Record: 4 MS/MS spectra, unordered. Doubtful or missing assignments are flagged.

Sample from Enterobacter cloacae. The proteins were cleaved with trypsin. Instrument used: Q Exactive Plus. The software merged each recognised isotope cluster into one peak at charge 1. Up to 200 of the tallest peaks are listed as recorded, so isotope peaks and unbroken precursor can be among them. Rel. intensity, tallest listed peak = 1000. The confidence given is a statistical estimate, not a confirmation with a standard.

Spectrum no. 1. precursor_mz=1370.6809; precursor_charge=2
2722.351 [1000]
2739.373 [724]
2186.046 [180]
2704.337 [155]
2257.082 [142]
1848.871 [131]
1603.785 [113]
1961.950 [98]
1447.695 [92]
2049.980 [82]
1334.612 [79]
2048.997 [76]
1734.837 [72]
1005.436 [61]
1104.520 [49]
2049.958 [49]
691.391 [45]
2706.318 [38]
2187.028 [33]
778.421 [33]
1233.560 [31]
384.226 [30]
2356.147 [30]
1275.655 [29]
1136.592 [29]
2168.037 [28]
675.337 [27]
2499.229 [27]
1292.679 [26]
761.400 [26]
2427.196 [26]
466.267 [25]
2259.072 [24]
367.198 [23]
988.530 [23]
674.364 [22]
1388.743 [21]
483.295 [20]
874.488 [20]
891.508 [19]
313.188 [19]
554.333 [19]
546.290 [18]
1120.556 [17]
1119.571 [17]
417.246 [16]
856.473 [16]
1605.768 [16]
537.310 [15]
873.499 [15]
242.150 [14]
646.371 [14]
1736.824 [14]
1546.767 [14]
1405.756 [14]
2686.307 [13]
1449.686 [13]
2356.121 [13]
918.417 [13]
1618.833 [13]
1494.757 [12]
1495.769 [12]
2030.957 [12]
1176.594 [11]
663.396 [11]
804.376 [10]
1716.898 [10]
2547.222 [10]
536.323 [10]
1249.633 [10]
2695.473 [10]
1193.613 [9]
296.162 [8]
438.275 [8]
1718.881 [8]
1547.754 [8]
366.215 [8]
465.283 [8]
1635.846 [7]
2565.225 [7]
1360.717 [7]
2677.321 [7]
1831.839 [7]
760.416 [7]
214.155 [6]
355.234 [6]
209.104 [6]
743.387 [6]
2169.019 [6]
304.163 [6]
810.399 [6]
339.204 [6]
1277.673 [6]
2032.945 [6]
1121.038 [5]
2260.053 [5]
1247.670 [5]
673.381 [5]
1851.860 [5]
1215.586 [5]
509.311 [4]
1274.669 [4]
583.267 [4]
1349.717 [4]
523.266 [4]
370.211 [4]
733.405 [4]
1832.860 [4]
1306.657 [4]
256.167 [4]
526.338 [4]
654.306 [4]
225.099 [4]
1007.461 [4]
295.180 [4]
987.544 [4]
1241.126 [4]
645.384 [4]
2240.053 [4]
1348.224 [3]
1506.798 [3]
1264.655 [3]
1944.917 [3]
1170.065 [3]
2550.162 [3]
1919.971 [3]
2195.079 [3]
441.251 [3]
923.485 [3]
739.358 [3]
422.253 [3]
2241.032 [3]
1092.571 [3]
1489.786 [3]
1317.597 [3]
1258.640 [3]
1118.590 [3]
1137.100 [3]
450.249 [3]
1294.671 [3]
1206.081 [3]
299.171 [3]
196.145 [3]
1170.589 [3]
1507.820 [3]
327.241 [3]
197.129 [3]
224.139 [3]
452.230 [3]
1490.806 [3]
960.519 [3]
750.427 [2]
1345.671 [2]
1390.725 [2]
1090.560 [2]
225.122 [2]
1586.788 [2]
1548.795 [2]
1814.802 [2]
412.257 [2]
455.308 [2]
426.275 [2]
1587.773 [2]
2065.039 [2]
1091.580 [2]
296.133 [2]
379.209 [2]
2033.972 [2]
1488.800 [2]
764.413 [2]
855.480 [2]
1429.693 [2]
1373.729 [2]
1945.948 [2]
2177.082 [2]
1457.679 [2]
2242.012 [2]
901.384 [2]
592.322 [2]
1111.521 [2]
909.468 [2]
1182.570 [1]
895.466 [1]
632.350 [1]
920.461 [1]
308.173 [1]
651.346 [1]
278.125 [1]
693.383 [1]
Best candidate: QLAAVAHSLNMGVLTEVSNEEELER isolated at M+1 (prob. 99%)
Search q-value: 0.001
Residues the ladder does not order: Q1-L2, V17-S18, E24-R25
Peak annotations: 209.104 (internal AH) | 214.155 (a2) | 224.139 (b2-18) | 225.099 (internal HS) | 225.122 (b2-17) | 242.150 (b2) | 256.167 (internal LAA) | 295.180 (b3-18) | 296.162 (b3-17) | 304.163 (y2) | 308.173 (internal VAH) | 313.188 (b3) | 355.234 (internal LAAV) | 366.215 (b4-18) | 367.198 (b4-17) | 379.209 (internal AVAH) | 384.226 (b4) | 417.246 (y3) | 452.230 (internal HSLN) | 465.283 (b5-18) | 466.267 (b5-17) | 483.295 (b5) | 526.338 (a6) | 536.323 (b6-18) | 537.310 (b6-17) | 546.290 (y4) | 554.333 (b6) | 663.396 (a7) | 673.381 (b7-18) | 674.364 (b7-17) | 675.337 (y5) | 691.391 (b7) | 750.427 (a8) | 760.416 (b8-18) | 761.400 (b8-17) | 778.421 (b8) | 804.376 (y6) | 873.499 (b9-18) | 874.488 (b9-17) | 891.508 (b9) | 901.384 (y7-17) | 918.417 (y7) | 987.544 (b10-18) | 988.530 (b10-17) | 1104.520 (y9) | 1118.590 (b11-18) | 1119.571 (b11-17) | 1136.592 (b11) | 1170.065 (y21-17^2+) | 1176.594 (b12-17) | 1193.613 (b12) | 1233.560 (y10) | 1274.669 (b13-18) | 1275.655 (b13-17) | 1292.679 (b13) | 1317.597 (y11-17) | 1334.612 (y11) | 1388.743 (b14-17) | 1405.756 (b14) | 1429.693 (y12-18) | 1447.695 (y12) | 1488.800 (b15-18) | 1489.786 (b15-17) | 1546.767 (y13) | 1603.785 (y14) | 1618.833 (b16-17) | 1635.846 (b16) | 1734.837 (y15) | 1831.839 (y16-17) | 1848.871 (y16) | 1944.917 (y17-17) | 1961.950 (y17) | 2048.997 (y18) | 2065.039 (b20) | 2168.037 (y19-18) | 2186.046 (y19) | 2240.053 (y20-17) | 2257.082 (y20) | 2356.147 (y21) | 2427.196 (y22) | 2739.373 (p)

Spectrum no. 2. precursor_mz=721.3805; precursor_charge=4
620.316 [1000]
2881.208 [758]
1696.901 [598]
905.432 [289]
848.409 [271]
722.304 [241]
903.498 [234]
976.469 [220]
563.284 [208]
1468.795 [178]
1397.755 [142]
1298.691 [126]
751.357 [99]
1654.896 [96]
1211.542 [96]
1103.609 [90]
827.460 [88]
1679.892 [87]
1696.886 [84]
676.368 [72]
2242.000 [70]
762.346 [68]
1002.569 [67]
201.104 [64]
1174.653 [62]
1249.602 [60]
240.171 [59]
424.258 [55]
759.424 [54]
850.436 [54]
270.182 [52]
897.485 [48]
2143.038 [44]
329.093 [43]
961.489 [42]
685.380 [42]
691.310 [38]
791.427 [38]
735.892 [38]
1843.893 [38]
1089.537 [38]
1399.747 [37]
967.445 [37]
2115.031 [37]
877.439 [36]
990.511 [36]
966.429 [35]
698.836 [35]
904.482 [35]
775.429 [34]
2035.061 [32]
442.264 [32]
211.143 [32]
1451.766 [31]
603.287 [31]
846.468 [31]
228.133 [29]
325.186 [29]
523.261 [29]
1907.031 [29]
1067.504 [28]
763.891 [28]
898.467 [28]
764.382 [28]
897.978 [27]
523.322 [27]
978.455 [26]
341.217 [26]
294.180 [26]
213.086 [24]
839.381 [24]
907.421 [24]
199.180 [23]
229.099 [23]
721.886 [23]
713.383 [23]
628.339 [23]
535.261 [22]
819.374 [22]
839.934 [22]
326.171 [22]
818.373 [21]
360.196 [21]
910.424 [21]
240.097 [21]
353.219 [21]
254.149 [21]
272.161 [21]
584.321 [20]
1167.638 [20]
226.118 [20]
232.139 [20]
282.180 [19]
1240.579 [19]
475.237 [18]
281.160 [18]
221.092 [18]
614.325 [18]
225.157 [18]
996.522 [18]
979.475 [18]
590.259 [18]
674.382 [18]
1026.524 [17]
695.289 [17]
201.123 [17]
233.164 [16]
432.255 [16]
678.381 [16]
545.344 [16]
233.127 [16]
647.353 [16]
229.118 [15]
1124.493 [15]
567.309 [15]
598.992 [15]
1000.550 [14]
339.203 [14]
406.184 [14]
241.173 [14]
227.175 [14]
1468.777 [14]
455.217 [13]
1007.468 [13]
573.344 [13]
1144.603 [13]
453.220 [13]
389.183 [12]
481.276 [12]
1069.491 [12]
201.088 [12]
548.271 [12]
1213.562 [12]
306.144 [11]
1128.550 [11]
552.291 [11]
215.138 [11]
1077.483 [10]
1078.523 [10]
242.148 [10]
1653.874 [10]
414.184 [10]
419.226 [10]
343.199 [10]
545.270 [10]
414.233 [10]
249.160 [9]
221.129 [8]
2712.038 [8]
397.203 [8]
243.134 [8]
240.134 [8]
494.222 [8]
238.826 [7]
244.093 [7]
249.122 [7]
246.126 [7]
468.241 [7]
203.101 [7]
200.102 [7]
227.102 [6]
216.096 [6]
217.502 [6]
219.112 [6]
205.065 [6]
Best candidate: VAEETPHLIHK[Carbamyl]VAIDPLAGPMPYQGR (prob. 85%)
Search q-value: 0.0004
Residues the ladder does not order: V1-L8, H10-K11, G25-R26
Peak annotations: 199.180 (internal LI-28) | 201.088 (internal AE) | 201.104 (internal PM-28) | 201.123 (internal ID-28) | 211.143 (internal PL) | 213.086 (internal DP) | 226.118 (internal AGP) | 227.175 (internal LI) | 229.099 (internal PM) | 229.118 (internal ID) | 232.139 (y2) | 242.148 (internal LAG) | 272.161 (a3) | 282.180 (internal PLA) | 326.171 (internal IDP) | 339.203 (internal PLAG) | 360.196 (y3) | 389.183 (internal PYQ) | 453.220 (y8^2+) | 523.261 (y4) | 545.270 (y10^2+) | 603.287 (y5-17) | 620.316 (y5) | 751.357 (y6) | 791.427 (b14^2+) | 839.934 (b15-18^2+) | 848.409 (y7) | 877.439 (b8) | 897.485 (b16^2+) | 905.432 (y8) | 976.469 (y9) | 990.511 (b9) | 1089.537 (y10) | 1298.691 (b11) | 1397.755 (b12) | 1451.766 (b13-17) | 1468.795 (b13) | 1679.892 (b15-17) | 1696.901 (b15) | 1907.031 (b17) | 2035.061 (b19)

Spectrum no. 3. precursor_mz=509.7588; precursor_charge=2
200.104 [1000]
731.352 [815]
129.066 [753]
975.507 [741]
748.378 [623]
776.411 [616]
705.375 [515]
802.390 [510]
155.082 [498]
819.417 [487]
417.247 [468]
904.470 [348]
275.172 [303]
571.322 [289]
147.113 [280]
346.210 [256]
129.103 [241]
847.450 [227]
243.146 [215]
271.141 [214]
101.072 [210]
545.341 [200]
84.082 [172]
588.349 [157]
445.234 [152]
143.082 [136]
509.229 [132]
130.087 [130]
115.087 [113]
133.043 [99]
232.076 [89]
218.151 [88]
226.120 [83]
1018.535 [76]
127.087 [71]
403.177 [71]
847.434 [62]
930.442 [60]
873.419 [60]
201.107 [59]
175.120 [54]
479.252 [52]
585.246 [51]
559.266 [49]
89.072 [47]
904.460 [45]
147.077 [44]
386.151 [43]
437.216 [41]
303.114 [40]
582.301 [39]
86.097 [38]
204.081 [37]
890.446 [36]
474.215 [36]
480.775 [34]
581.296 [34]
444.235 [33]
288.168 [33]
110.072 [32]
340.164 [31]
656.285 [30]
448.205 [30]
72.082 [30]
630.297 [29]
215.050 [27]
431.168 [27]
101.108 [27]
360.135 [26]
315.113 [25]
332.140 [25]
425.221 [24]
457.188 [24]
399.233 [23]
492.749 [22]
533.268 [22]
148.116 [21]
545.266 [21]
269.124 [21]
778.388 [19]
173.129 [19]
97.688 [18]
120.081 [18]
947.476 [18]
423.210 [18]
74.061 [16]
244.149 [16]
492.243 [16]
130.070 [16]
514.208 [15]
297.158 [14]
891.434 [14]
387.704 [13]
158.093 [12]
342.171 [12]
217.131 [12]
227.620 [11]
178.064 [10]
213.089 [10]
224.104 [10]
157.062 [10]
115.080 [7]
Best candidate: AGAAC[Carbamidomethyl]K[Carbamyl]AAGAK (prob. 90%)
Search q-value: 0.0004
Residues the ladder does not order: none
Peak annotations: 84.082 (immonium K-17) | 101.072 (a2) | 101.108 (immonium K) | 115.087 (internal AA-28) | 129.066 (b2) | 129.103 (y1-18) | 130.070 (b2 iso1) | 130.087 (y1-17) | 133.043 (immonium C(cam)) | 143.082 (internal AA) | 147.113 (y1) | 148.116 (y1 iso1) | 200.104 (b3) | 201.107 (b3 iso1) | 204.081 (internal AC[Carbamidomethyl]-28) | 218.151 (y2) | 232.076 (internal AC[Carbamidomethyl]) | 243.146 (a4) | 244.149 (a4 iso1) | 271.141 (b4) | 275.172 (y3) | 303.114 (internal AAC[Carbamidomethyl]) | 332.140 (internal C[Carbamidomethyl]K[Carbamyl]) | 346.210 (y4) | 360.135 (internal GAAC[Carbamidomethyl]) | 403.177 (a5) | 417.247 (y5) | 431.168 (b5) | 437.216 (y9-17^2+) | 474.215 (internal AAC[Carbamidomethyl]K[Carbamyl]) | 571.322 (y6-17) | 585.246 (b6-17) | 588.349 (y6) | 656.285 (b7-17) | 731.352 (y7-17) | 748.378 (y7) | 802.390 (y8-17) | 819.417 (y8) | 873.419 (y9-17) | 890.446 (y9) | 930.442 (y10-17) | 947.476 (y10)

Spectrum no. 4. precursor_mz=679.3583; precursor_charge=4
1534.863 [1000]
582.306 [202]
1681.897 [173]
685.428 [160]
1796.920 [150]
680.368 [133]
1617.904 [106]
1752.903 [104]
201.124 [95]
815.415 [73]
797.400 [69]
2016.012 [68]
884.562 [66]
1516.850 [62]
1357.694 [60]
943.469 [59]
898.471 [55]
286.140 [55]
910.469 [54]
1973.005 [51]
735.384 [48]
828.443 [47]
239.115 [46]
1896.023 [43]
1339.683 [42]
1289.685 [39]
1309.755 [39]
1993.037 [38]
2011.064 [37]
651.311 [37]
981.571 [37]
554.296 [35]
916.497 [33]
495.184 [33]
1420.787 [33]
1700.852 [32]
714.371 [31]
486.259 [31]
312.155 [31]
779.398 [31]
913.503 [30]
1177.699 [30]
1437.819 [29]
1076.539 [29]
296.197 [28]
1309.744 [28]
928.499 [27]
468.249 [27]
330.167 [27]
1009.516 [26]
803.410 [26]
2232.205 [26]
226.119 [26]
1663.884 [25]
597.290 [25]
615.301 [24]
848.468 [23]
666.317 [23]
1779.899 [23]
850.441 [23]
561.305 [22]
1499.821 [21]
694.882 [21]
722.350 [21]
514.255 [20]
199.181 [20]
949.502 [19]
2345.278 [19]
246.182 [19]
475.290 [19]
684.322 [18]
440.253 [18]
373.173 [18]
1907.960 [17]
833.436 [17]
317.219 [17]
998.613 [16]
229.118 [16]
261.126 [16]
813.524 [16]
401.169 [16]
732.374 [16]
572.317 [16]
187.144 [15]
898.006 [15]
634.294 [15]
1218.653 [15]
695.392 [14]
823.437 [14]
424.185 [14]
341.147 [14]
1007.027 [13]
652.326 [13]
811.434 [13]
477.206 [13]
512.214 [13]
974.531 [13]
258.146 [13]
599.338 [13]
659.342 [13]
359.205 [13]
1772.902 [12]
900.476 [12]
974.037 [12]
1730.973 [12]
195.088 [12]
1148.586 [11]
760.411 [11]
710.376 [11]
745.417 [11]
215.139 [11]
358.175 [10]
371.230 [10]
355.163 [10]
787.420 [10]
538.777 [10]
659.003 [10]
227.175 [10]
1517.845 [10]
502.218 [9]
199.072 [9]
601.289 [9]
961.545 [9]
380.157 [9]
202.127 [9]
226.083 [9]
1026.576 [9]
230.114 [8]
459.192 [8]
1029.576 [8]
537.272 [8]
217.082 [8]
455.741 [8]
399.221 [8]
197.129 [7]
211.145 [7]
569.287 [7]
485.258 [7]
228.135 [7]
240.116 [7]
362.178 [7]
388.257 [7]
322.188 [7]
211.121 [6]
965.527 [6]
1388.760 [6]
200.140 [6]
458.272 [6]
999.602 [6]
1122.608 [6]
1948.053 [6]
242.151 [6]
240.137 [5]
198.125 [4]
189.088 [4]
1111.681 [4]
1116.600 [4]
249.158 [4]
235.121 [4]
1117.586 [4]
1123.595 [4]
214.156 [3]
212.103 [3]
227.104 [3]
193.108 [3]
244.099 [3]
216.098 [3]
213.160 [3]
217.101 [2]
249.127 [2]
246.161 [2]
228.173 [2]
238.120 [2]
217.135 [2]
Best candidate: no peptide assigned